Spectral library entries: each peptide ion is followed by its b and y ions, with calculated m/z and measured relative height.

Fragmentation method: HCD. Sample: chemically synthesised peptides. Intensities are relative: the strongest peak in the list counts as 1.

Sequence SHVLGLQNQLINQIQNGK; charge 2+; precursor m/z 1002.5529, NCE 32
147.113 / 0.03 (y1) | 204.134 / 0.09 (y2) | 225.098 / 1.00 (b2) | 318.177 / 0.20 (y3) | 324.167 / 0.96 (b3)
437.251 / 0.16 (b4) | 446.236 / 0.20 (y4) | 489.262 / 0.03 (b9^2) | 494.272 / 0.19 (b5) | 559.320 / 0.13 (y5)
602.346 / 0.02 (b11^2) | 607.356 / 0.18 (b6) | 687.378 / 0.07 (y6) | 723.397 / 0.04 (b13^2) | 735.415 / 0.10 (b7)
801.421 / 0.31 (y7) | 849.458 / 0.06 (b8) | 914.505 / 0.13 (y8) | 959.037 / 0.01 (y17^2) | 977.516 / 0.12 (b9)
1027.589 / 0.11 (y9) | 1090.600 / 0.14 (b10) | 1155.648 / 0.04 (y10) | 1203.684 / 0.11 (b11) | 1269.691 / 0.09 (y11)
1317.727 / 0.04 (b12) | 1397.750 / 0.08 (y12) | 1445.786 / 0.04 (b13) | 1510.834 / 0.04 (y13) | 1558.870 / 0.03 (b14)
1567.855 / 0.12 (y14) | 1680.939 / 0.07 (y15) | 1686.929 / 0.01 (b15) | 1780.008 / 0.03 (y16)

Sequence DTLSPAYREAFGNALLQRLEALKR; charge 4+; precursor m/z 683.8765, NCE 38
175.119 / 0.54 (y1) | 217.082 / 0.28 (b2) | 330.166 / 0.05 (b3) | 417.198 / 0.06 (b4) | 487.335 / 0.07 (y4)
507.314 / 0.04 (y8^2) | 563.856 / 0.07 (y9^2) | 620.398 / 0.09 (y10^2) | 655.917 / 0.13 (y11^2) | 662.385 / 0.04 (y17^3)
716.739 / 0.05 (y18^3) | 729.462 / 0.05 (y6) | 740.418 / 0.07 (y19^3) | 741.449 / 0.13 (y13^2) | 772.769 / 1.00 (y20^3)
801.780 / 0.83 (y21^3) | 814.983 / 0.05 (y14^2) | 839.475 / 0.38 (y22^3) | 915.023 / 0.05 (y16^2)

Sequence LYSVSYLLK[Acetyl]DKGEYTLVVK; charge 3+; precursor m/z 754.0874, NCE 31
147.113 / 0.20 (y1) | 246.181 / 0.29 (y2) | 277.155 / 0.42 (b2) | 345.250 / 0.12 (y3) | 364.187 / 0.34 (b3)
458.334 / 0.03 (y4) | 550.287 / 0.04 (b5) | 559.381 / 0.03 (y5) | 576.319 / 0.04 (y10^2) | 661.372 / 0.12 (y11^2)
717.914 / 0.14 (y12^2) | 722.445 / 0.04 (y6) | 774.456 / 0.17 (y13^2) | 855.987 / 0.22 (y14^2) | 899.503 / 0.63 (y15^2)
949.038 / 0.23 (y16^2) | 958.506 / 0.08 (b16^2) | 992.554 / 1.00 (y17^2) | 1036.604 / 0.13 (y9) | 1074.085 / 0.22 (y18^2)
1151.631 / 0.20 (y10) | 1321.736 / 0.16 (y11) | 1434.820 / 0.13 (y12) | 1547.904 / 0.03 (y13)

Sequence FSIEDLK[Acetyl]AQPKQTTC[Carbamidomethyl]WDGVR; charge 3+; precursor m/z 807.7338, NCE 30
175.119 / 0.07 (y1) | 235.108 / 0.35 (b2) | 331.209 / 0.41 (y3) | 348.192 / 0.04 (b3) | 446.236 / 0.05 (y4)
477.234 / 0.04 (b4) | 592.261 / 0.04 (b5) | 625.801 / 0.04 (y10^2) | 632.315 / 0.06 (y5) | 674.327 / 0.52 (y11^2)
738.357 / 0.06 (y12^2) | 773.875 / 0.24 (y13^2) | 792.346 / 0.07 (y6) | 858.928 / 0.46 (y14^2) | 875.451 / 0.02 (b7)
893.393 / 0.10 (y7) | 915.470 / 0.35 (y15^2) | 972.983 / 0.71 (y16^2) | 994.441 / 0.17 (y8) | 1037.505 / 1.00 (y17^2)
1094.047 / 0.43 (y18^2) | 1122.500 / 0.17 (y9) | 1137.563 / 0.32 (y19^2) | 1250.595 / 0.02 (y10) | 1347.647 / 0.44 (y11)
1475.706 / 0.04 (y12) | 1546.743 / 0.06 (y13)

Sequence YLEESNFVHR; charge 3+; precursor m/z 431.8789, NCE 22
175.119 / 0.07 (y1) | 206.127 / 0.01 (y3^2) | 277.155 / 0.23 (b2) | 279.661 / 0.02 (y4^2) | 312.178 / 0.18 (y2)
336.682 / 0.02 (y5^2) | 380.198 / 0.10 (y6^2) | 406.197 / 0.02 (b3) | 411.246 / 0.15 (y3) | 444.720 / 0.14 (y7^2)
509.241 / 1.00 (y8^2) | 558.315 / 0.07 (y4) | 565.783 / 0.46 (y9^2) | 672.358 / 0.03 (y5) | 736.315 / 0.02 (b6)
759.390 / 0.09 (y6) | 883.383 / 0.01 (b7) | 888.432 / 0.04 (y7)

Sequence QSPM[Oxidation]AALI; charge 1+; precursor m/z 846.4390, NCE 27
216.098 / 0.04 (b2) | 460.186 / 0.06 (b4) | 531.223 / 0.14 (b5) | 534.296 / 0.01 (y5) | 602.260 / 0.34 (b6)
631.348 / 1.00 (y6) | 715.344 / 0.39 (b7) | 718.380 / 0.03 (y7)